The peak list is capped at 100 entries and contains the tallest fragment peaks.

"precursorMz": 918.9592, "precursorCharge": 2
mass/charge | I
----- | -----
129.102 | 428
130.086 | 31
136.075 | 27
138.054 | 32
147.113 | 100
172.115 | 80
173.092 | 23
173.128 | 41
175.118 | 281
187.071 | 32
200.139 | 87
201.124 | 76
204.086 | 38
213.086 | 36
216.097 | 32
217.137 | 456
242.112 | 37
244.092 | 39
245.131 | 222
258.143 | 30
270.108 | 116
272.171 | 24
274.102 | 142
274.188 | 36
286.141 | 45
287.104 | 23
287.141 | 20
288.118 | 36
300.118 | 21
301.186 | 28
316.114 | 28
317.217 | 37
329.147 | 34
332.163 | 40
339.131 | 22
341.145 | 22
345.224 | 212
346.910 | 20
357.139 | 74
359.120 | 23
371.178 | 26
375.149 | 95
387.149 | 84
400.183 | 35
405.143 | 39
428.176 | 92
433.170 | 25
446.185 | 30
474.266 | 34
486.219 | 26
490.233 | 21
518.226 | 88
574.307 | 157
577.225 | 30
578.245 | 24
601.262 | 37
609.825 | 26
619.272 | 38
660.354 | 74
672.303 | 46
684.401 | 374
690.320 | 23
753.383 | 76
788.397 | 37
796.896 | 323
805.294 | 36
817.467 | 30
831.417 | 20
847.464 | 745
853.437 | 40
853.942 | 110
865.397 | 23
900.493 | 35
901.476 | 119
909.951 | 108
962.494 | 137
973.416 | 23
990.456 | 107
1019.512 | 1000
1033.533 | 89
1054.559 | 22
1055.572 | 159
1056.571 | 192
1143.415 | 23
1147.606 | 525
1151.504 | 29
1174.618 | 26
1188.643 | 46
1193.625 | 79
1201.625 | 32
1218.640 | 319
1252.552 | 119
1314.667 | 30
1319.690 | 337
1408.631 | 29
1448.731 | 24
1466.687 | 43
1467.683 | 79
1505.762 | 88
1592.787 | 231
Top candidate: MLSGETAKGDYPLEAVR
ID confidence: 0.99
Modified residues: none
Mass error: -2.7 ppm
From protein: Pyruvate kinase PKM (PKM, P14618)
Species: Homo sapiens
Measured neutral mass: 1835.904 Da
Order not shown by the fragments: P12-L13
Fragment matches:
immonium Y	136.075
TA internal	173.092
LS-CO internal	173.128
y1	175.118
GE internal	187.071
AK internal	200.139
LS internal	201.124
a2	217.137
b2	245.131
LSG internal	258.143
GET-H2O internal	270.108
SGE internal	274.102
y2	274.188
GET internal	288.118
TAK internal	301.186
b3	332.163
y3	345.224
b4-H2O	371.178
SGET internal	375.149
GDYP internal	433.170
y4	474.266
a5	490.233
b5	518.226
y10^2	574.307
b6-H2O	601.262
y11^2	609.825
b6	619.272
y12^2	660.354
b7-H2O	672.303
y6	684.401
y14^2	753.383
y15^2	796.896
y7	847.464
y16^2	853.437
parent-H2O^2	909.951
y8	962.494
b10-NH3	973.416
b10	990.456
y9	1019.512
y10	1147.606
y11-NH3	1201.625
y11	1218.640
y12	1319.690
y13	1448.731
y14	1505.762
y15	1592.787

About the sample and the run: The sample comes from Homo sapiens. MS2 fragmentation method: HCD.